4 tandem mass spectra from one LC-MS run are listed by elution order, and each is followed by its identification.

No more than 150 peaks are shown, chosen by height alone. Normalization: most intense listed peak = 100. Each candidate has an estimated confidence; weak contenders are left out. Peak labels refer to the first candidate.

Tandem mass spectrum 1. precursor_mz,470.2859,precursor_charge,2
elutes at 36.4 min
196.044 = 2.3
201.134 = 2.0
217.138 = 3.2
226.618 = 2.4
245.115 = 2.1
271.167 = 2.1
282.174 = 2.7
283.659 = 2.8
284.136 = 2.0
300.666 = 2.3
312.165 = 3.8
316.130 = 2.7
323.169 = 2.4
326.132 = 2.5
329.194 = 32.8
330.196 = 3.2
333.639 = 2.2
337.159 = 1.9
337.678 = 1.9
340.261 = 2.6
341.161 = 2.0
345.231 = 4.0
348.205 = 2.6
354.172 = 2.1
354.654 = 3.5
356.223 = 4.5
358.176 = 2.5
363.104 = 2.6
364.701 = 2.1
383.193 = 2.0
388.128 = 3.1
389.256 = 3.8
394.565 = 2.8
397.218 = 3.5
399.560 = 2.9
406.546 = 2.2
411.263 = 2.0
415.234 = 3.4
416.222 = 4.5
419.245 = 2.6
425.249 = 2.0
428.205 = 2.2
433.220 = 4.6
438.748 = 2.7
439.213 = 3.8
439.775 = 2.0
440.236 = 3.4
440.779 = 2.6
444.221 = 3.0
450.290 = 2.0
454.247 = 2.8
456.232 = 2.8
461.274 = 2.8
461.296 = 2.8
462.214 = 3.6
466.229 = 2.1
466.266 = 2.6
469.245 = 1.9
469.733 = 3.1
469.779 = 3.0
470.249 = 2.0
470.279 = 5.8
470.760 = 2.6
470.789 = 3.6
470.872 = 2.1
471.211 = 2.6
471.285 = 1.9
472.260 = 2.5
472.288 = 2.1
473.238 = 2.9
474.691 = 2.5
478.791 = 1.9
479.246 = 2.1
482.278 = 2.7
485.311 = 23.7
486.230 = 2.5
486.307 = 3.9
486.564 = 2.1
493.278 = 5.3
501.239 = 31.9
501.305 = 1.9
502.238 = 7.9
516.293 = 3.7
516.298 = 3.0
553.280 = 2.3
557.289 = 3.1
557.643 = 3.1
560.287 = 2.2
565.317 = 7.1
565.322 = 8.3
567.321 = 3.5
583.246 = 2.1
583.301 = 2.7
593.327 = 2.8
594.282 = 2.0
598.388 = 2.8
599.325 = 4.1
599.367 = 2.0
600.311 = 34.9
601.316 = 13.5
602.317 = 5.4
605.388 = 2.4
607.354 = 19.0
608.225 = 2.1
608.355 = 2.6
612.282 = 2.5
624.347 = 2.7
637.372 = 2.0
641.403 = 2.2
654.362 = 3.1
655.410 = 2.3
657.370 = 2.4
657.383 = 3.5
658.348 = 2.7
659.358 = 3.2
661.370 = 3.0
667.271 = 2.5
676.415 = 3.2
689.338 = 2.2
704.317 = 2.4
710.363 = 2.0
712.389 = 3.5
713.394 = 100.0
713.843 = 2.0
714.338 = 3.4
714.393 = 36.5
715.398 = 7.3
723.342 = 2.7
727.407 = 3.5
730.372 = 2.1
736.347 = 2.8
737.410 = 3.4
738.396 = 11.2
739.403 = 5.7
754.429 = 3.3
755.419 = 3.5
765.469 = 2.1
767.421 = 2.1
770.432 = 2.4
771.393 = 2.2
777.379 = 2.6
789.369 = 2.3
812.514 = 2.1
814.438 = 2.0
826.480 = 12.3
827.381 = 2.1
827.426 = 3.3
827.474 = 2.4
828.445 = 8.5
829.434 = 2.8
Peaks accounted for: y3 +PGR (329.194) | y4 +D (444.221) | y5 +G (501.239) | y6 +V (600.311) | y7 +L (713.394) | y8 +I (826.480) | b3 +IIL (340.261) | y3-NH3 (312.165) | y3 iso1 (330.196) | y5 iso1 (502.238) | y6 iso1 (601.316) | y6 iso2 (602.317) | y7 iso1 (714.393) | y7 iso2 (715.398)
Assignment: IILVGDPGR
ID confidence: secure, 99%
Modified residues: none | Elemental formula: C42H74N12O12 | Mass error: +2.5 ppm | Bonds covered: 6 of 8 | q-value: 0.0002 | Order not fixed by the main ion series: P7-R9

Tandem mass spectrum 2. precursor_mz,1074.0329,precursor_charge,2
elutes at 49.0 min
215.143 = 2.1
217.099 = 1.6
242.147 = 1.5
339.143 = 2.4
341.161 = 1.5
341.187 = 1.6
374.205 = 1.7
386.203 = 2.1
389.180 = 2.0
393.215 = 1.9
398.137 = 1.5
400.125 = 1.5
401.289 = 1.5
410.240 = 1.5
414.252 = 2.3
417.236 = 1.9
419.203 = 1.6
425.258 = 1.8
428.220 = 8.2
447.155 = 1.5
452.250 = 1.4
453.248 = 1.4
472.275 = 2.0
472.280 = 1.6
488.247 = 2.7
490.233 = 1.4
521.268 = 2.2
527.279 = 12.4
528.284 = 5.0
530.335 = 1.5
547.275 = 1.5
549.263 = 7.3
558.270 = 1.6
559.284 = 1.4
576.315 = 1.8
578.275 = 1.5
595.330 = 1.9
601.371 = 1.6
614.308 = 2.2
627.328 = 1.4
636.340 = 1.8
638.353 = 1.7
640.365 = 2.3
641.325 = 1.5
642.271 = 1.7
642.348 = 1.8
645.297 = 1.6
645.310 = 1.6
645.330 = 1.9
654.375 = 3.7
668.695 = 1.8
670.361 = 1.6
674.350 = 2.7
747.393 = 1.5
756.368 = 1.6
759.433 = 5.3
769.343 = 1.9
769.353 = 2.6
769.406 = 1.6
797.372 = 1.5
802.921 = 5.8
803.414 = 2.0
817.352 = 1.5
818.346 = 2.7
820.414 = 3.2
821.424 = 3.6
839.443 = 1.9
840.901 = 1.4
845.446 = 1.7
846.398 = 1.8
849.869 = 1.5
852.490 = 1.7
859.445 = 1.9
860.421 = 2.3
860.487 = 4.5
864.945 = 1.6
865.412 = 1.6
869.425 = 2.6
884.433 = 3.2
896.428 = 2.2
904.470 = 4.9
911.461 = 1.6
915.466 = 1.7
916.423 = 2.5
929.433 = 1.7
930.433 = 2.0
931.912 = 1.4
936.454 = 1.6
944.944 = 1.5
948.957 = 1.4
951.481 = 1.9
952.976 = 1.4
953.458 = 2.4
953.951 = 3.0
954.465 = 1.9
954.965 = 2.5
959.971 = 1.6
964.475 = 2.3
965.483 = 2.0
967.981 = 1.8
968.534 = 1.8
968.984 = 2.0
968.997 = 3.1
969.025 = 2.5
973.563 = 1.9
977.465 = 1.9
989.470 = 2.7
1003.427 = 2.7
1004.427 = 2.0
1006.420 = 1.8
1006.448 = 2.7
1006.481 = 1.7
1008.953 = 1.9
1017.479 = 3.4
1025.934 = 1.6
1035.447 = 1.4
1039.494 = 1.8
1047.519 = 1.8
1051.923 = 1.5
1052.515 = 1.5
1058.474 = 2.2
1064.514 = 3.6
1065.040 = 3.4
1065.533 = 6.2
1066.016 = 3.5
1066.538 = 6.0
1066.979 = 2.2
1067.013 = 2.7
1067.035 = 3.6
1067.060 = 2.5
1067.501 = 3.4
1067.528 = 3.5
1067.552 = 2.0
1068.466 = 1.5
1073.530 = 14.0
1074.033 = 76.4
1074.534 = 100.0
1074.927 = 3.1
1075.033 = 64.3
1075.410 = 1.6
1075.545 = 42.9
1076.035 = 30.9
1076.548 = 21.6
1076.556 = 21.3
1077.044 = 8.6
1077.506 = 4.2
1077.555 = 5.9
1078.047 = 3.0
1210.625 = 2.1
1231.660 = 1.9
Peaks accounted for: y3 +LIR (401.289) | y4 +E (530.335) | y5 +A (601.371) | y7 +TG (759.433) | y8 +T (860.487) | y9 +I (973.563) | y16 2+ (859.445) | y18 2+ +MG (953.458) | y19 2+ +Q (1017.479) | b2 +LQ (242.147) | b8 (817.352) | b9 +W (1003.427) | y6-H2O (640.365) | y18-NH3 2+ (944.944) | y19-NH3 2+ (1008.953) | precursor-H2O 2+ (1065.040) | precursor-NH3 2+ (1065.533) | precursor 2+ (1074.033) | b9 iso1 (1004.427) | precursor 2+ iso1 (1074.534) | precursor 2+ iso2 (1075.033)
Assignment: LQMGGSDQWGNITTGAELIR
ID confidence: probable, 90%
Modified residues: none | Elemental formula: C91H147N27O31S | Mass error: +1.7 ppm | Bonds covered: 11 of 19 | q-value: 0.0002 | Source protein: Tyrosine--tRNA ligase (tyrS, A0A076INP6) | Order not fixed by the main ion series: M3-G4, G5-Q8, G10-N11, T14-G15, L18-R20

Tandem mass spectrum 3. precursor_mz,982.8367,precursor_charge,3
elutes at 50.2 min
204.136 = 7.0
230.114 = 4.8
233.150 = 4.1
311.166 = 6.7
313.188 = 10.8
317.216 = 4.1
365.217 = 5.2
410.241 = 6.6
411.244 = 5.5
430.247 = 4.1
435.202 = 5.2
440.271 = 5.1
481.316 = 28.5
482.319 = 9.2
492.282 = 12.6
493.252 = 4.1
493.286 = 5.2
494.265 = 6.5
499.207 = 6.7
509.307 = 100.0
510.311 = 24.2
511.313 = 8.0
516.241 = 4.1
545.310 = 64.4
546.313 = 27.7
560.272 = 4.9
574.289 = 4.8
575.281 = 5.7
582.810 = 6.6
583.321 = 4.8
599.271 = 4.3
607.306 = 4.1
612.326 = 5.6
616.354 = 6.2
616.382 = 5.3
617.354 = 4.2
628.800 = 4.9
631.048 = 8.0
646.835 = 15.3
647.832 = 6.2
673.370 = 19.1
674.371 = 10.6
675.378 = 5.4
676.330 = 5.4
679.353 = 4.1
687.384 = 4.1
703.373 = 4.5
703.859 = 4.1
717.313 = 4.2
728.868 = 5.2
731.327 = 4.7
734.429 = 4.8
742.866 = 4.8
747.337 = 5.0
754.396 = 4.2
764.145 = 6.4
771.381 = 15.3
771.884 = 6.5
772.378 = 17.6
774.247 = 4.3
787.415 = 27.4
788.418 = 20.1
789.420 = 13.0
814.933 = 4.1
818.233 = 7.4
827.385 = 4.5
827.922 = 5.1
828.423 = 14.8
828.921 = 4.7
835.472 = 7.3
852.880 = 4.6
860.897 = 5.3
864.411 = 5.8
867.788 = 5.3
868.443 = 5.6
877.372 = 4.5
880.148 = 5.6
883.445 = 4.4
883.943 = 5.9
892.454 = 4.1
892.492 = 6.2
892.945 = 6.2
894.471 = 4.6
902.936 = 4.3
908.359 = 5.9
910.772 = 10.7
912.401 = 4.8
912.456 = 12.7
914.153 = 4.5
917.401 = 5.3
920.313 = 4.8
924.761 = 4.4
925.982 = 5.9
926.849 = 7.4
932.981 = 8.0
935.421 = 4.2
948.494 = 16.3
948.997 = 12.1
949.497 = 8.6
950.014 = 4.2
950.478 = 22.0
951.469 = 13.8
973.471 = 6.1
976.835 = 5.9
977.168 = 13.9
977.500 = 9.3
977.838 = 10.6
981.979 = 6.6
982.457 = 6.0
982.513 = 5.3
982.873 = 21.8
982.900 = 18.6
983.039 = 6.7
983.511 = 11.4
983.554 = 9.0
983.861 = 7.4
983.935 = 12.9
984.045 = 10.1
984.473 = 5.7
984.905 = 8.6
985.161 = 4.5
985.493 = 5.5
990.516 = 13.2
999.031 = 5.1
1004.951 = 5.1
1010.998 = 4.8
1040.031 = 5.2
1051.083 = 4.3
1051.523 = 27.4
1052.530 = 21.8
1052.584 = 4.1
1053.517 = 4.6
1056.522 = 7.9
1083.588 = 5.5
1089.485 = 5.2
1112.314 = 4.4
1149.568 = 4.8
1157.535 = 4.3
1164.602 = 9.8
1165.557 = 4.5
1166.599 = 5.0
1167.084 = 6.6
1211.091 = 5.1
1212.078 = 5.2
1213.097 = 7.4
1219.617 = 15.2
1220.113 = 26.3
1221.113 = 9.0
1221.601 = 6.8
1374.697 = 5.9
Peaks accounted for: y2 +GK (204.136) | y3 +L (317.216) | y5 +PM (545.310) | y6 +A (616.354) | y7 +G (673.370) | y8 +N (787.415) | y9 +Y (950.478) | y10 +T (1051.523) | y11 +L (1164.602) | y11 2+ (582.810) | y12 2+ +Q (646.835) | y13 2+ +L (703.373) | y20 2+ (1056.522) | y23 2+ +PQT (1219.617) | y26 2+ +NPV (1374.697) | b3 +VVN (313.188) | b4 +P (410.241) | b5 +V (509.307) | b7 +PQ (734.429) | b8 +T (835.472) | b10 +TF (1083.588) | y4-H2O (430.247) | y11-NH3 2+ (574.289) | y23-NH3 2+ (1211.091) | b5-NH3 (492.282) | b11-H2O (1166.599) | a5 (481.316) | precursor-H2O 3+ (976.835) | precursor-NH3 3+ (977.168) | int QT (230.114) | int PQTTF (575.281) | int PQTTFT (676.330) | a5 iso1 (482.319) | b5-NH3 iso1 (493.286) | b5 iso1 (510.311) | b5 iso2 (511.313) | y5 iso1 (546.313) | y6 iso1 (617.354) | y7 iso1 (674.371) | y7 iso2 (675.378) | y8 iso1 (788.418) | y8 iso2 (789.420) | precursor-NH3 3+ iso1 (977.500) | precursor-NH3 3+ iso2 (977.838) | y10 iso1 (1052.530) | y23 2+ iso1 (1220.113)
Assignment: VVNPVPQTTFTGENGLQLTYNGAPMLGK
ID confidence: secure, 99%
Modified residues: none | Elemental formula: C131H208N34O41S | Mass error: -2.5 ppm | Bonds covered: 18 of 27 | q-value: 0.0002 | Order not fixed by the main ion series: P6-Q7, T9-F10, T11-G15, P24-M25, G27-K28

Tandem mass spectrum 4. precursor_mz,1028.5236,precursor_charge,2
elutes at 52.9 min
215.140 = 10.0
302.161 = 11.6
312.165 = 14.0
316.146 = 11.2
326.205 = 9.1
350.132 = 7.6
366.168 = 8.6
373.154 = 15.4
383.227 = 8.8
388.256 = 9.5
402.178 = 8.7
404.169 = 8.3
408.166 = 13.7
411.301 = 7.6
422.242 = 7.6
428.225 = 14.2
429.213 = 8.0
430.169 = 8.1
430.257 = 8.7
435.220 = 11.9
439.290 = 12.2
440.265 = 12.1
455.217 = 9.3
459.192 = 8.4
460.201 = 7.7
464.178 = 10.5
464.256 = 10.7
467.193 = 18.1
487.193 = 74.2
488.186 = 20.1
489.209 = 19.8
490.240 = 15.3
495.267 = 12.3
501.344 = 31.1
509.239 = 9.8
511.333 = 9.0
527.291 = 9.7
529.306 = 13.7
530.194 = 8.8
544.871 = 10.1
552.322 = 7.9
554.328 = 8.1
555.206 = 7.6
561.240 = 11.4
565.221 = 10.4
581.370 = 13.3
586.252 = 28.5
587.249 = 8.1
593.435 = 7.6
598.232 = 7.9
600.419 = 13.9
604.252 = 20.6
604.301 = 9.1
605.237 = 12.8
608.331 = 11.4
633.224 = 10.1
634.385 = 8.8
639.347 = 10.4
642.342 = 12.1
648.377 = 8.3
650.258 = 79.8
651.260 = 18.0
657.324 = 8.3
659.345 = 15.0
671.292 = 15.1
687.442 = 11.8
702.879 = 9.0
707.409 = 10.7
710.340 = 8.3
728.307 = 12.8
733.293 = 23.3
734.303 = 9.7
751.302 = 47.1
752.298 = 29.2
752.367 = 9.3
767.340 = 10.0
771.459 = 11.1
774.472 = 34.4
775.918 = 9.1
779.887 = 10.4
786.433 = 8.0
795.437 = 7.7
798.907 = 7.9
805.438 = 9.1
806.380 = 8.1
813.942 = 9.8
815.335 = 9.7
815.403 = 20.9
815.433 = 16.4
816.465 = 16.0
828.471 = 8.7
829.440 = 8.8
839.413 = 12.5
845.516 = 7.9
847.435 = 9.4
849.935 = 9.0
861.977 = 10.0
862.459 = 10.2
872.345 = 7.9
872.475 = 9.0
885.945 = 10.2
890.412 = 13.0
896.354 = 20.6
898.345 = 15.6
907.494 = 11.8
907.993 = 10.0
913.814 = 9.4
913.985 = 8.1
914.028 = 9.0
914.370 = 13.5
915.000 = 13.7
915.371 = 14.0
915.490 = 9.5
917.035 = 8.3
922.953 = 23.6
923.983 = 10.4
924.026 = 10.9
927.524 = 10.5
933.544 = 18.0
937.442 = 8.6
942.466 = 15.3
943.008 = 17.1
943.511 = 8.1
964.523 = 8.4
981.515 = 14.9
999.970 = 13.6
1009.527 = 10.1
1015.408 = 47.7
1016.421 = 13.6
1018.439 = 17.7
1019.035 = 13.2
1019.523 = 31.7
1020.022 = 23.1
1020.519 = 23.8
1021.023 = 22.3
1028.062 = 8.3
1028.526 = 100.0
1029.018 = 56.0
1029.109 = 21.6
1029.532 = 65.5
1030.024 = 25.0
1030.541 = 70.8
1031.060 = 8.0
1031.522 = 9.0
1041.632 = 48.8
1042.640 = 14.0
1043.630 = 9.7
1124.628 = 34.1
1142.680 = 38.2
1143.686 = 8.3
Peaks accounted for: y4 (388.256) | y5 +L (501.344) | y7 +SV (687.442) | y8 +S (774.472) | y9 +A (845.516) | y11 +PV (1041.632) | y12 +T (1142.680) | y16 2+ (813.942) | b4 (430.169) | b5 +G (487.193) | b6 +Y (650.258) | b7 +T (751.302) | b8 +Y (914.370) | b9 +T (1015.408) | b7-H2O (733.293) | b8-H2O (896.354) | a4 (402.178) | precursor-H2O 2+ (1019.523) | precursor 2+ (1028.526) | int TYT (366.168) | int DAW (373.154) | b6 iso1 (651.260) | b7-H2O iso1 (734.303) | b8 iso1 (915.371) | precursor-H2O 2+ iso1 (1020.022) | precursor-H2O 2+ iso2 (1020.519) | precursor-H2O 2+ iso3 (1021.023) | y11 iso1 (1042.640) | y12 iso1 (1143.686)
Assignment: GDAWGYTYTPVASSVLAGLK
ID confidence: secure, 99%
Modified residues: none | Elemental formula: C95H142N22O29 | Mass error: +0.7 ppm | Bonds covered: 11 of 19 | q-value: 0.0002 | Order not fixed by the main ion series: G1-W4, P10-V11, S14-V15, A17-K20

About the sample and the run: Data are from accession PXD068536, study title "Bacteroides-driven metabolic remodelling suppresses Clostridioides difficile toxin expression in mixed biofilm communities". Species: Phocaeicola dorei CL02T00C15. The study asks how Bacteroides species change Clostridioides difficile toxin expression in mixed biofilms. Proteomics compares Phocaeicola (Bacteroides) dorei biofilms grown alone with biofilms co-cultured with C. difficile, three biological replicates each. Protein digestion was performed with trypsin. Spectra were acquired on timsTOF Pro.